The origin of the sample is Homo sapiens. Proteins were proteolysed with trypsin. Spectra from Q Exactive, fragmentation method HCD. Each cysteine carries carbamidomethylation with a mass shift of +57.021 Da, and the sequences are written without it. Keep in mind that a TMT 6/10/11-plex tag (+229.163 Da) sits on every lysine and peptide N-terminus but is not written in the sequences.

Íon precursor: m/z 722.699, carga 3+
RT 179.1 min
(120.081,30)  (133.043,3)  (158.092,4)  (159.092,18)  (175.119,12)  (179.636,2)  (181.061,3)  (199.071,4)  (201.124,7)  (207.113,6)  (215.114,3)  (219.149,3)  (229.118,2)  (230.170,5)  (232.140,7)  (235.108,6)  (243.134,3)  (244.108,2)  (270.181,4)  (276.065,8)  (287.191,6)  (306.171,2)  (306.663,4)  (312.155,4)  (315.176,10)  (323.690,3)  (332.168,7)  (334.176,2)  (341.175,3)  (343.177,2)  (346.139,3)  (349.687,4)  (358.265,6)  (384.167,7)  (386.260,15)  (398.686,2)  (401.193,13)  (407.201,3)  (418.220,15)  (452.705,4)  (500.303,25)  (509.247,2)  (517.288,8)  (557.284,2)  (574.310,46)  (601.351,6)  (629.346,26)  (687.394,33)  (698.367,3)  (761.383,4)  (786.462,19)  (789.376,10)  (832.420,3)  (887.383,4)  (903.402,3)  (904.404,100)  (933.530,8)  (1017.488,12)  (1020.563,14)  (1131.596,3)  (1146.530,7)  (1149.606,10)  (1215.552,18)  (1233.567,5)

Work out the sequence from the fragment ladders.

Neutral mass 2165.075 Da (precursor m/z 722.699, 3+).

Reading the y ions from the C-terminus, with water plus a proton (19.018) as the start:
y1 175.119: +156.101 = R
y2 232.140: +57.021 = G
y3 418.220: +186.080 = W
y4 517.288: +99.068 = V
y5 574.310: +57.022 = G
y6 687.394: +113.084 = L/I
y7 786.462: +99.068 = V
y8 933.530: +147.068 = F
y9 1020.563: +87.033 = S
y10 1149.606: +129.043 = E
From the last y ion to the intact peptide (MH+): 1016.48 = a stretch that the mass alone does not identify

The b ladder begins at 1.007 (a proton) and is read from the N-terminus:
b1 287.191: +286.184 = G with the terminal +229.16
b2 386.260: +99.069 = V
b3 500.303: +114.043 = N
b4 629.346: +129.043 = E
b5 789.376: +160.030 = C(+57.02)
b6 904.404: +115.028 = D
b7 1017.488: +113.084 = L/I
b8 1146.530: +129.042 = E
b9 1233.567: +87.037 = S

The peptide GVNECDIESFVLGVWGR is the match, with a theoretical mass of 2165.078 Da. The masses do not tell L from I, so that choice is not read from the ladders.

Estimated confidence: 99%
Peak labels: 904.404: b6, 574.310: y5, 687.394: y6, 120.081: Imm-F, 629.346: b4, 500.303: b3, 786.462: y7, 1215.552: b9-H2O, 159.092: Imm-W, 418.220: y3, 386.260: b2, 1020.563: y9, 401.193: y3-NH3, 175.119: y1, 1017.488: b7, 789.376: b5, 1149.606: y10, 933.530: y8, 517.288: y4, 276.065: int(CD), 232.140: y2, 1146.530: b8, 201.124: int(DI-CO), 601.351: a4, 235.108: int(SF), 358.265: a2, 207.113: int(SF-CO), 287.191: b1, 230.170: tag ion, 1233.567: b9, 761.383: a5, 158.092: y1-NH3, 887.383: b6-NH3, 270.181: int(VLG), 133.043: Imm-C(cam), 215.114: y2-NH3, 1131.596: y10-H2O, 243.134: int(IE), 343.177: int(GVW), 229.118: int(DI), 557.284: y5-NH3, 334.176: int(SFV), 244.108: int(WG)